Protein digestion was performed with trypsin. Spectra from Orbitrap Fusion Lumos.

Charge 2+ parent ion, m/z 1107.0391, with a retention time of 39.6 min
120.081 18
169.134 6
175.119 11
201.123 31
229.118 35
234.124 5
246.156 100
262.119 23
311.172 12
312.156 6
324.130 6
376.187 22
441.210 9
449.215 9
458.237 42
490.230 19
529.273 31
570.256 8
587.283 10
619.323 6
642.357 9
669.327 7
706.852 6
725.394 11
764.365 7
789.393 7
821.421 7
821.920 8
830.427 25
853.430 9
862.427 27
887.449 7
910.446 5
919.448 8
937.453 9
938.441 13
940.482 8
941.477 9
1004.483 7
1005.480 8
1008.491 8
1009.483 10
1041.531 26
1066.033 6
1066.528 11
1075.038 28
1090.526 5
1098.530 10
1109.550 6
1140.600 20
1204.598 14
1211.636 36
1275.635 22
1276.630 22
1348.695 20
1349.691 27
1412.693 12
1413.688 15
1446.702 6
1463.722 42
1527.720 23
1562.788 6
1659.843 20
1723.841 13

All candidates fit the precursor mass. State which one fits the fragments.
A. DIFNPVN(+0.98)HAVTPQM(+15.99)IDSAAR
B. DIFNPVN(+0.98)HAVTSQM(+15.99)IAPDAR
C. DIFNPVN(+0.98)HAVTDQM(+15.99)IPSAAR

It's B: DIFNPVN(+0.98)HAVTSQM(+15.99)IAPDAR. Tally of matched b and y ions: 18 for A, 22 for B and 18 for C.

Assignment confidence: 0.99
Peak identities: y2+ at 246.156, y4+ at 458.237, y14-CH4SO+ at 1463.722, y12-CH4SO+ at 1211.636, b2+ at 229.118, y5+ at 529.273, a2+ at 201.123, parent-CH4SO++ at 1075.038, y13-CH4SO+ M+1 at 1349.691, y16++ at 862.427, y10-CH4SO+ at 1041.531, y16-CH4SO++ at 830.427, y14+ at 1527.720, int(FN) at 262.119, y12+ M+1 at 1276.630, b3+ at 376.187, y12+ at 1275.635, y13-CH4SO+ at 1348.695, y11-CH4SO+ at 1140.600, y16-CH4SO+ at 1659.843, b4+ at 490.230, Imm-F at 120.081, y13+ M+1 at 1413.688, y11+ at 1204.598, b8+ at 938.441, y16+ at 1723.841, y13+ at 1412.693, int(NPV) at 311.172, y7-CH4SO+ at 725.394, y1+ at 175.119, b9+ at 1009.483, b5+ at 587.283, parent-NH3++ at 1098.530, y6+ at 642.357, int(PVN(+0.98)H) at 449.215, y4-NH3+ at 441.210, y17++ at 919.448, b5-NH3+ at 570.256, y9-CH4SO+ at 940.482, y9+ M+1 at 1005.480, y7+ at 789.393, y9+ at 1004.483, b6-NH3+ at 669.327, y14++ at 764.365, y17-CH4SO++ at 887.449, int(N(+0.98)HA) at 324.130, y15-CH4SO+ at 1562.788, int(PVN(+0.98)HAV) at 619.323, y13++ at 706.852, int(PVN(+0.98)) at 312.156, y17-H2O++ at 910.446, int(FN-CO) at 234.124, b10-H2O+ at 1090.526